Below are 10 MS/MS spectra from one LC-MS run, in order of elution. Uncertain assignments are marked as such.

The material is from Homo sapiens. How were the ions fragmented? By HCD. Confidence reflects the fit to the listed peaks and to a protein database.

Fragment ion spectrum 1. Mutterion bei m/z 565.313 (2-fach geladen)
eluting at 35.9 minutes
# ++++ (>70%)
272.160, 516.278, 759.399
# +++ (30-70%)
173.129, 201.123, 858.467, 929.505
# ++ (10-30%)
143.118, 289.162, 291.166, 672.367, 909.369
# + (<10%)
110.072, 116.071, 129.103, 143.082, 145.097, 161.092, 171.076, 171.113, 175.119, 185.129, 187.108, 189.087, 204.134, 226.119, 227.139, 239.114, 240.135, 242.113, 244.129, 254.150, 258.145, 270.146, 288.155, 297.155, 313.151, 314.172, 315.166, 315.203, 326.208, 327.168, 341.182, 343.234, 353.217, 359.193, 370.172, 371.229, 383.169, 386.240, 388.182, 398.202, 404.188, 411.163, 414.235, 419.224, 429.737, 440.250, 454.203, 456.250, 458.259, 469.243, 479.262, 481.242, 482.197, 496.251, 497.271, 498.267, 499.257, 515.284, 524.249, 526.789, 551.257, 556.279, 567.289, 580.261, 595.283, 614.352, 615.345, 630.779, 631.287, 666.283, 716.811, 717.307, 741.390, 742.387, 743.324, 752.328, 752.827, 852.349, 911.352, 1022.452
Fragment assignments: {"y2 +GK": 204.134, "y3 +S": 291.166, "y4 +Q": 419.224, "y5 +P": 516.278, "y6 +V": 615.345, "y7 +G": 672.367, "y8 +S": 759.399, "y9 +V": 858.467, "y9^2": 429.737, "y10 +A": 929.505, "b2 +SL": 201.123, "b3 +A": 272.160, "b4 +V": 371.229, "b5 +S": 458.259, "b6 +G": 515.284, "b7 +V": 614.352, "y1-H2O": 129.103, "y2-NH3": 187.108, "y5-H2O": 498.267, "y8-H2O": 741.390, "y10-H2O^2": 456.250, "b3-H2O": 254.150, "b4-H2O": 353.217, "b5-H2O": 440.250, "b6-H2O": 497.271, "a2": 173.129, "a4": 343.234, "internal AV-CO": 143.118, "internal AV": 171.113, "internal LA": 185.129, "internal PQ": 226.119, "internal AVS-H2O": 240.135, "internal VSG": 244.129, "internal AVS": 258.145, "internal PQS": 313.151, "internal AVSG": 315.166, "internal SGVP": 341.182, "internal PQSG": 370.172}
Assignment: SLAVSGVPQSGK
Probability: 99%
Explained intensity: 77%
Residues whose order the peaks leave open: S1-L2, G11-K12

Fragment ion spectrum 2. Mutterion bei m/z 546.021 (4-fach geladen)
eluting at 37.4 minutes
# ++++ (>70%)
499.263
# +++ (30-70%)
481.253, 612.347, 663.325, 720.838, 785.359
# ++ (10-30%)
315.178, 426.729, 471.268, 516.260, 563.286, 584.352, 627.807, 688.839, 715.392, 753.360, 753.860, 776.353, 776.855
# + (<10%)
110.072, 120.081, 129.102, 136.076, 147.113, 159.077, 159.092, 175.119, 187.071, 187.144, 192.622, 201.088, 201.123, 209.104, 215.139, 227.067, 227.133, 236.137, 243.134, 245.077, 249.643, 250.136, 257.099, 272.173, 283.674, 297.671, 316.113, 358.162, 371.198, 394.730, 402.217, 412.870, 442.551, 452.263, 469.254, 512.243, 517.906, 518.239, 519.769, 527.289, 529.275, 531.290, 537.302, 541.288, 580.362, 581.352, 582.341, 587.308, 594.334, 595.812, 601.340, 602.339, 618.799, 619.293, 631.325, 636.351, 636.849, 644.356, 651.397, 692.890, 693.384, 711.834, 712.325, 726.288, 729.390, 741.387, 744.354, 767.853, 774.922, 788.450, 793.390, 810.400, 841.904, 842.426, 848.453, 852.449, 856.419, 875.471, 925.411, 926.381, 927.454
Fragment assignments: {"y1 +R": 175.119, "y2 +P": 272.173, "y4 +PM(ox)": 516.260, "y5 +K": 644.356, "y6 +A": 715.392, "y7 +H": 852.449, "y7^2": 426.729, "y8^2 +W": 519.769, "y9^2 +S": 563.286, "y10^2 +E": 627.807, "y11^2 +A": 663.325, "y11^3": 442.551, "y12^2 +D": 720.838, "y13^2 +E": 785.359, "y14^2 +I": 841.904, "b3 +RGT": 315.178, "b5 +PS": 499.263, "b5^2": 250.136, "b6 +I": 612.347, "b7 +E": 741.387, "b7^2": 371.198, "b8 +D": 856.419, "b9 +A": 927.454, "y4-CH4SO": 452.263, "y6-CH4SO": 651.397, "y7-CH4SO": 788.450, "y7-CH4SO^2": 394.730, "y9-CH4SO^2": 531.290, "y10-CH4SO^2": 595.812, "y10-H2O^2": 618.799, "y10-NH3^2": 619.293, "y11-CH4SO^2": 631.325, "y12-CH4SO^2": 688.839, "y12-H2O^2": 711.834, "y12-NH3^2": 712.325, "y13-CH4SO^2": 753.360, "y13-H2O^2": 776.353, "b5-H2O": 481.253, "b6-H2O": 594.334, "b6-H2O^2": 297.671, "a5": 471.268, "a6": 584.352, "internal GT": 159.077, "internal DA": 187.071, "internal AE": 201.088, "internal SI": 201.123, "internal HA": 209.104, "internal IE-CO": 215.139, "internal ED-H2O": 227.067, "internal IE": 243.134, "internal ED": 245.077, "internal EDA": 316.113, "internal IED": 358.162, "H immonium": 110.072, "W immonium": 159.092, "y13-CH4SO^2 M+1": 753.860, "y13-H2O^2 M+1": 776.855}
Assignment: RGTPSIEDAESWHAKPM(ox)PR
Probability: 99%
Explained intensity: 82%
Residues whose order the peaks leave open: R1-T3, P4-S5, P16-M17

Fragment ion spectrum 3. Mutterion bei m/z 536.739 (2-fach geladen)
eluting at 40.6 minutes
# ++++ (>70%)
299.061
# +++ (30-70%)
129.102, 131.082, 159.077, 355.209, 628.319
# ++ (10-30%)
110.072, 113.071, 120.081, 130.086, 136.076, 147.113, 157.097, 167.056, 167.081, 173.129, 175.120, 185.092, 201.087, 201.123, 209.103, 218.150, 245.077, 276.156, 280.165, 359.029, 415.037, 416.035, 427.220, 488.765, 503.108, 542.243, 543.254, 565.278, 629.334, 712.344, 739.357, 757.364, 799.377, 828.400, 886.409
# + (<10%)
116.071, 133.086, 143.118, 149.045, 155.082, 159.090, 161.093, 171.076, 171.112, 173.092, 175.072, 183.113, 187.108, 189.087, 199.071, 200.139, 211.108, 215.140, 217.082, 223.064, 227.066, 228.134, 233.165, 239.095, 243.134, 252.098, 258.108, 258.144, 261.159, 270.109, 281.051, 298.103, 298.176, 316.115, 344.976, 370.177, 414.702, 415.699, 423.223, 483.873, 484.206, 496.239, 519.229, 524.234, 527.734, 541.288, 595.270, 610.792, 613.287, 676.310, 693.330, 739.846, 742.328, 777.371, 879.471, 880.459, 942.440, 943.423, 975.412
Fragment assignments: {"y1 +K": 147.113, "y2 +A": 218.150, "y3 +H": 355.209, "y4 +W": 541.288, "y5 +S": 628.319, "y6 +E": 757.364, "y7 +A": 828.400, "y7^2": 414.702, "y8 +D": 943.423, "b2 +ED": 245.077, "b3 +A": 316.115, "y1-H2O": 129.102, "y1-NH3": 130.086, "y2-H2O": 200.139, "y2-NH3": 201.123, "y6-H2O": 739.357, "y6-H2O^2": 370.177, "b2-H2O": 227.066, "b3-H2O": 298.103, "a2": 217.082, "precursor-H2O^2": 527.734, "H immonium": 110.072, "W immonium": 159.090}
Assignment: EDAESWHAK
Probability: 99%
Explained intensity: 28%
Residues whose order the peaks leave open: none

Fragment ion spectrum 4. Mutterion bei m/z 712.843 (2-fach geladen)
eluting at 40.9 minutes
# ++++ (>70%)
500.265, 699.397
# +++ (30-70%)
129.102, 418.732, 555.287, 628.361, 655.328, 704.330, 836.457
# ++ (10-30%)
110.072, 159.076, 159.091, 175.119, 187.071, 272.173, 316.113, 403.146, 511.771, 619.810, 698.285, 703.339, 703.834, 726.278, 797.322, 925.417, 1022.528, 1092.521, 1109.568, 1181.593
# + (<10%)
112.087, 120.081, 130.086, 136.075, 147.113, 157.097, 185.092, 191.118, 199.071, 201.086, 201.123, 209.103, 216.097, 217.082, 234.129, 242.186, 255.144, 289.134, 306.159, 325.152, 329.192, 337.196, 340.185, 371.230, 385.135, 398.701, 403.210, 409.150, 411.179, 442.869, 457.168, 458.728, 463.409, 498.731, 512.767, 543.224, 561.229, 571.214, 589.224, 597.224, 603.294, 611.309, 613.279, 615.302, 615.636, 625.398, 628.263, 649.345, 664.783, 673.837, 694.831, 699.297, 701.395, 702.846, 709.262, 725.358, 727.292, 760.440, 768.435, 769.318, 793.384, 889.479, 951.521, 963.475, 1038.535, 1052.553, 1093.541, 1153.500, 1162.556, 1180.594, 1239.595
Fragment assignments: {"y1 +R": 175.119, "y2 +P": 272.173, "y3 +M": 403.210, "y4 +P": 500.265, "y5 +K": 628.361, "y6 +A": 699.397, "y7 +H": 836.457, "y7^2": 418.732, "y8 +W": 1022.528, "y8^2": 511.771, "y9 +S": 1109.568, "y9^2": 555.287, "y10^2 +E": 619.810, "y11^2 +A": 655.328, "b2 +DA": 187.071, "b3 +E": 316.113, "b4 +S": 403.146, "b5 +W": 589.224, "b6 +H": 726.278, "b7 +A": 797.322, "b8 +K": 925.417, "b10 +PM": 1153.500, "y2-NH3": 255.144, "b4-H2O": 385.135, "b5-H2O": 571.214, "a2": 159.076, "a5": 561.229, "a6": 698.285, "precursor-H2O^2": 703.834, "precursor-NH3^2": 704.330, "internal ES-H2O": 199.071, "internal AE": 201.086, "internal HA": 209.103, "internal ES": 217.082, "internal HAK": 337.196, "internal SWH": 411.179, "H immonium": 110.072, "R-NH3 immonium": 112.087, "W immonium": 159.091}
Assignment: DAESWHAKPMPR
Probability: 99%
Explained intensity: 73%
Residues whose order the peaks leave open: none

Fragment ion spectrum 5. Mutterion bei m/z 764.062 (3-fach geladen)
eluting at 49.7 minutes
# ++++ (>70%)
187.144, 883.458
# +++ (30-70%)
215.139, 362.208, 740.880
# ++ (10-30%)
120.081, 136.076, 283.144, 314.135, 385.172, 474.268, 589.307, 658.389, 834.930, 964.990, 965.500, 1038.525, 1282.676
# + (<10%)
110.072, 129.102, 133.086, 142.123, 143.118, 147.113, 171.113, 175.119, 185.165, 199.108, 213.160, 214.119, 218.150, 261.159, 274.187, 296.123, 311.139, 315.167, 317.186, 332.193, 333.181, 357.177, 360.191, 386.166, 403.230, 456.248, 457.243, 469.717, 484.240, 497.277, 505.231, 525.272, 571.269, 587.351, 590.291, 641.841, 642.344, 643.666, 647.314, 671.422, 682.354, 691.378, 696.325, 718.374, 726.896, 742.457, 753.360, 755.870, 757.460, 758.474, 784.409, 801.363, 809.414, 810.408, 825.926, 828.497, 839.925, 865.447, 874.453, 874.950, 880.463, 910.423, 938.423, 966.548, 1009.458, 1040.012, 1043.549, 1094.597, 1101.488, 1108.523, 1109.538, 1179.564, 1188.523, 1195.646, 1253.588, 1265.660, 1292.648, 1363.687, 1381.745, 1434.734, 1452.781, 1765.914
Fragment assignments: {"y1 +K": 147.113, "y2 +A": 218.150, "y3 +N": 332.193, "y4 +A": 403.230, "y5 +A": 474.268, "y6 +L": 587.351, "y7 +A": 658.389, "y8 +V": 757.460, "y9 +A": 828.497, "y11 +EH": 1094.597, "y12 +T": 1195.646, "y13 +S": 1282.676, "y13^2": 641.841, "y14 +V": 1381.745, "y14^2": 691.378, "y15 +A": 1452.781, "y15^2": 726.896, "y16^2 +D": 784.409, "y17^2 +T": 834.930, "y18 +P": 1765.914, "y18^2": 883.458, "y19^2 +Y": 964.990, "y19^3": 643.666, "y20^2 +F": 1038.525, "b2 +TI": 215.139, "b3 +F": 362.208, "b4 +Y": 525.272, "y1-H2O": 129.102, "y3-NH3": 315.167, "y5-NH3": 457.243, "y13-NH3": 1265.660, "y15-NH3^2": 718.374, "y17-H2O^2": 825.926, "y18-H2O^2": 874.453, "y18-NH3^2": 874.950, "a2": 187.144, "a4": 497.277, "internal AV-CO": 143.118, "internal AV": 171.113, "internal PT": 199.108, "internal IF": 261.159, "internal FY-CO": 283.144, "internal PTD-H2O": 296.123, "internal FY": 311.139, "internal PTD": 314.135, "internal PTDA": 385.172, "internal PTDAV": 484.240, "internal PTDAVS": 571.269, "H immonium": 110.072, "F immonium": 120.081, "Y immonium": 136.076, "y13^2 M+1": 642.344, "y19^2 M+1": 965.500}
Assignment: TIFYPTDAVSTEHAVALAANAK
Probability: 99%
Explained intensity: 78%
Residues whose order the peaks leave open: T1-I2, E12-H13

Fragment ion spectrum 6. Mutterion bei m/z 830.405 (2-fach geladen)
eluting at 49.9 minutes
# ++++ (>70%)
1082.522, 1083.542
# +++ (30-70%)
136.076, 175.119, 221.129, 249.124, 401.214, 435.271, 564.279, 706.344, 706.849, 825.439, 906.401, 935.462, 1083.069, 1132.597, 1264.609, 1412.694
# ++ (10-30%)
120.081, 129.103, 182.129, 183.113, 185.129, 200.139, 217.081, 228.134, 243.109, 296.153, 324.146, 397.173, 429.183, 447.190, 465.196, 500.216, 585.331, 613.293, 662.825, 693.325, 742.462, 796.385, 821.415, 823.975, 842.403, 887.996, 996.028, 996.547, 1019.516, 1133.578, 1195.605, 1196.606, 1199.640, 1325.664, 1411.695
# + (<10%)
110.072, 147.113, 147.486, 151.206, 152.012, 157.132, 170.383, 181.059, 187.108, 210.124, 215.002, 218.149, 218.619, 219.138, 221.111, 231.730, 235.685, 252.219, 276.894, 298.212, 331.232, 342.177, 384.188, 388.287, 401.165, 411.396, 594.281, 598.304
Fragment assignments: {"y1 +R": 175.119, "y3 +PE": 401.214, "y4 +Y": 564.279, "y5 +E": 693.325, "y6 +K": 821.415, "y7 +N": 935.462, "y8 +F": 1082.522, "y9 +I": 1195.605, "y9^2": 598.304, "y10^2 +E": 662.825, "y11 +S": 1411.695, "y11^2": 706.344, "b2 +TF": 249.124, "b4 +SE": 465.196, "y3-NH3": 384.188, "b4-H2O": 447.190, "a2": 221.129, "F immonium": 120.081, "Y immonium": 136.076, "y11^2 M+1": 706.849}
Assignment: TFSEIFNKEYPER
Probability: 99%
Explained intensity: 40%
Residues whose order the peaks leave open: T1-F2, P11-E12

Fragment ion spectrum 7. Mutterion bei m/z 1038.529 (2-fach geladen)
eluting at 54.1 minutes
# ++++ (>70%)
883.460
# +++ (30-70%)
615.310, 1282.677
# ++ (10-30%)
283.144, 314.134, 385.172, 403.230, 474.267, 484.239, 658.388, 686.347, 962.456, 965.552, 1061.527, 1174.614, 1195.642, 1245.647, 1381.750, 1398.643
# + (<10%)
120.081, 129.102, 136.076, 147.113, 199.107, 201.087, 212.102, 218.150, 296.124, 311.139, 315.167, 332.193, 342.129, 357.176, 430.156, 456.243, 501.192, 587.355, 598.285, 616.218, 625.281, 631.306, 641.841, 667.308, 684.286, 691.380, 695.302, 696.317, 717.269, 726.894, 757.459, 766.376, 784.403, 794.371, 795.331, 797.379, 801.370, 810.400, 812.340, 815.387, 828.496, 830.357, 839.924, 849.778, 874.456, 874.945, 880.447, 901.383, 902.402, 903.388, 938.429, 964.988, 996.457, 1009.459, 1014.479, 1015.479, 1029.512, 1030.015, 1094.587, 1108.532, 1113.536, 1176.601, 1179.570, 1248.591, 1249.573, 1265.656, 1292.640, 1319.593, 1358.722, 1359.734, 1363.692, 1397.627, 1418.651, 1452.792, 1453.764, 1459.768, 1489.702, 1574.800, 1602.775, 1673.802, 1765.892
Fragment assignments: {"y1 +K": 147.113, "y2 +A": 218.150, "y3 +N": 332.193, "y4 +A": 403.230, "y5 +A": 474.267, "y6 +L": 587.355, "y7 +A": 658.388, "y8 +V": 757.459, "y9 +A": 828.496, "y10 +H": 965.552, "y11 +E": 1094.587, "y12 +T": 1195.642, "y13 +S": 1282.677, "y13^2": 641.841, "y14 +V": 1381.750, "y14^2": 691.380, "y15 +A": 1452.792, "y15^2": 726.894, "y16^2 +D": 784.403, "y18 +PT": 1765.892, "y18^2": 883.460, "y19^2 +Y": 964.988, "b2 +FY": 311.139, "b6": 695.302, "b7 +V": 794.371, "b12": 1319.593, "b13 +V": 1418.651, "b14 +A": 1489.702, "b15 +L": 1602.775, "b16 +A": 1673.802, "y1-H2O": 129.102, "y3-NH3": 315.167, "y13-NH3": 1265.656, "y18-H2O^2": 874.456, "y18-NH3^2": 874.945, "a2": 283.144, "a6": 667.308, "a7": 766.376, "precursor-H2O^2": 1029.512, "precursor-NH3^2": 1030.015, "internal PT": 199.107, "internal PTD-H2O": 296.124, "internal PTD": 314.134, "internal PTDA": 385.172, "internal PTDAV": 484.239, "F immonium": 120.081, "Y immonium": 136.076}
Assignment: FYPTDAVSTEHAVALAANAK
Probability: 99%
Explained intensity: 59%
Residues whose order the peaks leave open: P3-T4

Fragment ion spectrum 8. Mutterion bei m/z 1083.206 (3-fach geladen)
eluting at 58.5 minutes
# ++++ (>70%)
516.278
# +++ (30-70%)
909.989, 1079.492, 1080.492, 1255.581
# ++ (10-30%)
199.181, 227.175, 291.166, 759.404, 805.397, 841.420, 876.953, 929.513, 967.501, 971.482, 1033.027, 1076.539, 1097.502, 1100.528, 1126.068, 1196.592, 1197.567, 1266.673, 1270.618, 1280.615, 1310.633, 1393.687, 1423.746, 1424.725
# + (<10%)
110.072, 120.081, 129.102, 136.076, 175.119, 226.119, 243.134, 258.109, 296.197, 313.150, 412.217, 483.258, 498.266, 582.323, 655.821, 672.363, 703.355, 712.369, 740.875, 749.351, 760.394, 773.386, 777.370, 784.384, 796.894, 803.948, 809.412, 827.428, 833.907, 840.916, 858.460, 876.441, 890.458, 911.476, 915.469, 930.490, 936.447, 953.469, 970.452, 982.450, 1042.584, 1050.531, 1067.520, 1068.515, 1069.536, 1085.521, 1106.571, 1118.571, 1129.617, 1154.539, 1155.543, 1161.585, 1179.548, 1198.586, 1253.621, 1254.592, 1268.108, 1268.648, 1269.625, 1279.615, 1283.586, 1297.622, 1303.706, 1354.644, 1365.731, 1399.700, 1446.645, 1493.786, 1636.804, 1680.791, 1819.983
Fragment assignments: {"y3 +SGK": 291.166, "y5 +PQ": 516.278, "y7 +GV": 672.363, "y8 +S": 759.404, "y9 +V": 858.460, "y10 +A": 929.513, "y11 +L": 1042.584, "y12 +S": 1129.617, "y13 +H": 1266.673, "y14 +V": 1365.731, "y15 +Q": 1493.786, "y16^2 +I": 803.948, "y18^2 +PD": 909.989, "y19^2 +D": 967.501, "y20^2 +M": 1033.027, "y21^2 +S": 1076.539, "y22^2 +V": 1126.068, "y23^2 +A": 1161.585, "y1-H2O": 129.102, "y5-H2O": 498.266, "y21-H2O^2": 1067.520, "y25-H2O^2": 1268.108, "b12-NH3": 1079.492, "b26-H2O^2": 1279.615, "internal GEA": 258.109, "internal PQS": 313.150, "internal VPQS": 412.217, "H immonium": 110.072, "b12-NH3 M+1": 1080.492}
Assignment: (pyro)-QGGIGEAVC(cam)AAVSMDPDIQVHSLAVSGVPQSGK
Probability: 90%
Explained intensity: 43%
Residues whose order the peaks leave open: Q1-A10, P16-D17, G27-V28, P29-Q30, S31-K33

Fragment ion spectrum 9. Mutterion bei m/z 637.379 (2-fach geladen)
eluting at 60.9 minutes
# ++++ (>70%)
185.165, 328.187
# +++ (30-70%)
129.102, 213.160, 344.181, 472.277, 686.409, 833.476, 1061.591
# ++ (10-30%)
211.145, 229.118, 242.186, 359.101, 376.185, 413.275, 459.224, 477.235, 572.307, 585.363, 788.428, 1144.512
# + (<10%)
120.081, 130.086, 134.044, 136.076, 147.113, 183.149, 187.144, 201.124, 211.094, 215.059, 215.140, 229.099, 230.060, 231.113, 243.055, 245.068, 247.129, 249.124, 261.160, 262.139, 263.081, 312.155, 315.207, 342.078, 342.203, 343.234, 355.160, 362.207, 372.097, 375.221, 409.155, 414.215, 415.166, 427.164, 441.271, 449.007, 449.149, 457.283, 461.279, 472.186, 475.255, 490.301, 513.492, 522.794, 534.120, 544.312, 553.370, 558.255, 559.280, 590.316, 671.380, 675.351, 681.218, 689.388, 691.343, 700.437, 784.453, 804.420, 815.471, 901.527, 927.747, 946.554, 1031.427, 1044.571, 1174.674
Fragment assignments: {"y1 +D": 134.044, "y2 +L": 247.129, "y3 +P": 344.181, "y4 +K": 472.277, "y5 +I": 585.363, "y6 +T": 686.409, "y7 +F": 833.476, "y8 +L": 946.554, "y9 +D": 1061.591, "y10 +I": 1174.674, "b2 +VI": 213.160, "b3 +D": 328.187, "b4 +L": 441.271, "b6 +FT": 689.388, "y2-H2O": 229.118, "y7-H2O": 815.471, "y9-NH3": 1044.571, "b6-H2O": 671.380, "b7-H2O": 784.453, "a2": 185.165, "a4": 413.275, "internal PL-CO": 183.149, "internal TI-CO": 187.144, "internal PL": 211.145, "internal TI": 215.140, "internal FT-H2O": 231.113, "internal IK": 242.186, "internal FT": 249.124, "internal LF": 261.160, "internal IDL": 342.203, "internal TIK": 343.234, "internal LFT": 362.207, "internal DLF": 376.185, "internal DLFT": 477.235, "internal FTIK": 490.301, "F immonium": 120.081}
Assignment: VIDLFTIKPLD
Probability: 99%
Explained intensity: 67%
Residues whose order the peaks leave open: none

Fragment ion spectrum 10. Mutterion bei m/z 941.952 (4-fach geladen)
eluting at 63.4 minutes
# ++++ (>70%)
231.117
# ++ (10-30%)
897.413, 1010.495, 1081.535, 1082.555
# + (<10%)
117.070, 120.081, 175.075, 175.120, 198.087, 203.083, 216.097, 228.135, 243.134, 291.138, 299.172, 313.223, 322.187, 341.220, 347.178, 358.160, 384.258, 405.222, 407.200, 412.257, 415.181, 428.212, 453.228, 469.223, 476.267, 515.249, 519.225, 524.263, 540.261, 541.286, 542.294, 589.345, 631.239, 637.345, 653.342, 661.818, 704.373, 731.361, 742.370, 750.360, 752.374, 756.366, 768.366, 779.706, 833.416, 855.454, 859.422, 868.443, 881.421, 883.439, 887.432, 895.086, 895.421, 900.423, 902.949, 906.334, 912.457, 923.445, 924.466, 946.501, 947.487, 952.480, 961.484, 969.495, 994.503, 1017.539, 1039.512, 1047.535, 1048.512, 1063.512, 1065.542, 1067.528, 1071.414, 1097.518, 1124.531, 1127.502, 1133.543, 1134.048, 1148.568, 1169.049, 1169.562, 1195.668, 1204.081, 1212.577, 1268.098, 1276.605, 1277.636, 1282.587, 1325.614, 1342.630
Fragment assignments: {"y1 +R": 175.120, "y2 +F": 322.187, "y3 +M(ox)": 469.223, "y4 +A": 540.261, "y5 +L": 653.342, "y6 +D": 768.366, "y7 +E": 897.413, "y8 +L": 1010.495, "y9 +A": 1081.535, "y10 +M": 1212.577, "b20^2": 969.495, "b24^2": 1169.562, "b27^2 +SQM": 1342.630, "y3-CH4SO": 405.222, "y5-CH4SO": 589.345, "y6-CH4SO": 704.373, "y6-H2O": 750.360, "y7-CH4SO": 833.416, "y8-CH4SO": 946.501, "y9-CH4SO": 1017.539, "y9-H2O": 1063.512, "y11-H2O^2": 661.818, "b25-H2O^2": 1204.081, "b26-H2O^2": 1268.098, "internal ANI": 299.172, "internal INL": 341.220, "internal LED": 358.160, "F immonium": 120.081}
Assignment: GAISQANINLIGSHC(cam)GVSTGEDGVSQMALEDLAM(ox)FR
Probability: 80%
Not ruled out: GAISQANINLIGSHC(cam)GVSTGEDGVSQM(ox)ALEDLAMFR (prob. 10%)